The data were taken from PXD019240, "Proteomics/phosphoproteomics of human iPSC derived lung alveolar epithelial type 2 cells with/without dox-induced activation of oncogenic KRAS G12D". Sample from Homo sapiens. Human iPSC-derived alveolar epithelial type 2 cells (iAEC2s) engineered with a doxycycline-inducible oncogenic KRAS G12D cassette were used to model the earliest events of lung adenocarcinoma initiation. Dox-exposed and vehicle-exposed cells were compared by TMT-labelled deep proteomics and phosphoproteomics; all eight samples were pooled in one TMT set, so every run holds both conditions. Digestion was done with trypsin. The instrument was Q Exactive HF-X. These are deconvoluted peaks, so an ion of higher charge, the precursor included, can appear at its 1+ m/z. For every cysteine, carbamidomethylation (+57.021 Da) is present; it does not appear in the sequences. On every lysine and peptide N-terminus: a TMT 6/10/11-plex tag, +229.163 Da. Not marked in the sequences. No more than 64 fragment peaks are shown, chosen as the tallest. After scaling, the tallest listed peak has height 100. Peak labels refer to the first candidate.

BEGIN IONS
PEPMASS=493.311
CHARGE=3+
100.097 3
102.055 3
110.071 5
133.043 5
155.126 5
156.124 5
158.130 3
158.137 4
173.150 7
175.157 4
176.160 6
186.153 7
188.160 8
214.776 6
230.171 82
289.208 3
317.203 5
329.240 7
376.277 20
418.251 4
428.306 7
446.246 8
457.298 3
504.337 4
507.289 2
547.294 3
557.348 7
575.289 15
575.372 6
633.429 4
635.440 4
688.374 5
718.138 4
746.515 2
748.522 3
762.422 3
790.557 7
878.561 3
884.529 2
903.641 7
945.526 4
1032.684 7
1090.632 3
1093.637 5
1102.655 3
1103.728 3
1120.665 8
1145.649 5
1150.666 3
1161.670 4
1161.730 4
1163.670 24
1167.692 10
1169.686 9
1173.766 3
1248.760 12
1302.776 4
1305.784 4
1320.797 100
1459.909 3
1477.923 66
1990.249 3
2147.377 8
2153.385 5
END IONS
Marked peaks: imm(E) at 102.055, intact tag at 230.171, a1+ at 289.208, b1+ at 317.203, y1+ at 376.277, a2+ at 418.251, b2+ at 446.246, a3+ at 547.294, b3+ at 575.289, b4+ at 688.374, y3+ at 790.557, y4+ at 903.641, y5+ at 1032.684, b6+ at 1102.655, y6+ at 1161.730, p+ at 1477.923
Sequences that fit:
1. SEEIGKK, probability 98%
Formula: C57[13C]12H119N12[15N]3O19
Explained intensity: 41%
Backbone bonds with an ion: 5 of 6
Protein: Stromal membrane-associated protein 2 (SMAP2, Q8WU79)
Residues whose order the peaks leave open: G5-K6